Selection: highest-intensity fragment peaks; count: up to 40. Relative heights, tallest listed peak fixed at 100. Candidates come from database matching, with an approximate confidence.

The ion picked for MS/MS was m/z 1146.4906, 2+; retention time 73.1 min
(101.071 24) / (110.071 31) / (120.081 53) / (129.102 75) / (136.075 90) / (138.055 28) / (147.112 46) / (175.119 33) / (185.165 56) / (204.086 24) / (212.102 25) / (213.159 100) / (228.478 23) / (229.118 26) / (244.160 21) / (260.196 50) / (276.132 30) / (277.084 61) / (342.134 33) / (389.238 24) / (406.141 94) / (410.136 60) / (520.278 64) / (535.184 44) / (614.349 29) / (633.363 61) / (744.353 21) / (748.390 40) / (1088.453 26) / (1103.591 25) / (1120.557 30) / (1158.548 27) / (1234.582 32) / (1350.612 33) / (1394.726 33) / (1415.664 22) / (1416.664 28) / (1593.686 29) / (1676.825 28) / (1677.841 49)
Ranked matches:
#1 QFM(+15.99)EFDEDNSGDIDIMELK	0.99
Elemental formula: C97H146N22O38S2 | Monoisotopic mass: 2290.9610 Da | Precursor error: +2.5 ppm | Matched intensity: 41% | Precursor neutral mass: 2290.967 Da | Residues the ladder does not order: Q1-F2, M3-F5, D6-N9, S10-I13
Annotation:
a1 101.071
imm. F 120.081
y1-H2O 129.102
y1 147.112
y2 260.196
b2 276.132
y3 389.238
b3-NH3 406.141
y4 520.278
b4-NH3 535.184
y5 633.363
y6 748.390
y10 1120.557
y14 1593.686

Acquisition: Recorded for this sample: organism: Halichondria panicea; material: dissociated sponge cells. Proteolysis: trypsin. Instrument and fragmentation method: Q Exactive Plus, HCD.